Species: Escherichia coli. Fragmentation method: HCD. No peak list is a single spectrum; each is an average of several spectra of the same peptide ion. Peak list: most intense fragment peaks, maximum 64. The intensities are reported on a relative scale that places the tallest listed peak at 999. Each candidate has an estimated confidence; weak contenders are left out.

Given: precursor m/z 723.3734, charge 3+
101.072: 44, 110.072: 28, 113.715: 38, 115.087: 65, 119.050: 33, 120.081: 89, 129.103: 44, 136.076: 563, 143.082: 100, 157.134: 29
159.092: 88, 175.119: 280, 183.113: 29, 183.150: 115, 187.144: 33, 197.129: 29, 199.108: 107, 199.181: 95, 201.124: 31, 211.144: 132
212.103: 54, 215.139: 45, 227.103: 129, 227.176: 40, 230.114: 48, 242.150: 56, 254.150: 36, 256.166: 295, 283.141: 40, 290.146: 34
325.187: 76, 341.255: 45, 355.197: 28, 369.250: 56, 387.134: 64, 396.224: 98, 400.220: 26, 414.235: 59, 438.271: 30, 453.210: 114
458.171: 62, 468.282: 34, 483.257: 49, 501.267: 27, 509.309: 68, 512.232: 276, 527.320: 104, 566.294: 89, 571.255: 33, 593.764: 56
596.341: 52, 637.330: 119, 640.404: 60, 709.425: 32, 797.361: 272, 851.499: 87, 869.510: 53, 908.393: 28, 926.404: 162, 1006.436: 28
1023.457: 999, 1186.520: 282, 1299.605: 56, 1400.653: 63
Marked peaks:
y1: 175.119
y2: 290.146
y3: 453.210
y4: 566.294
y5: 637.330
y6: 797.361
y7: 926.404
y8: 1023.457
y8++: 512.232
y9: 1186.520
y9++: 593.764
y10: 1299.605
y11: 1400.653
b2: 143.082
b3: 256.166
b4: 369.250
b6: 527.320
b7: 640.404
b9: 869.510
y7-H2O: 908.393
y8-NH3: 1006.436
b5-H2O: 438.271
b6-H2O: 509.309
b9-H2O: 851.499
a2: 115.087
a4: 341.255
IS-H2O internal: 183.113
TL-CO internal: 187.144
TL-H2O internal: 197.129
PE-CO internal: 199.108
LI-CO internal: 199.181
IS internal: 201.124
QT-H2O internal: 212.103
TL internal: 215.139
PE internal: 227.103
LI internal: 227.176
QT internal: 230.114
LQ internal: 242.150
PEC(cam) internal: 387.134
SALQ internal: 400.220
ALQT internal: 414.235
PEC(cam)A internal: 458.171
PEC(cam)AI internal: 571.255
immonium Q: 101.072
immonium Y: 136.076
What it could be:
1. AALISALQTLYPEC(cam)AIYDR, 0.99
Elemental formula: C97H154N24O30S
Share of listed intensity explained: 83%
Backbone bonds with an ion: 16 of 18
Stretches of unproven order: S5-A6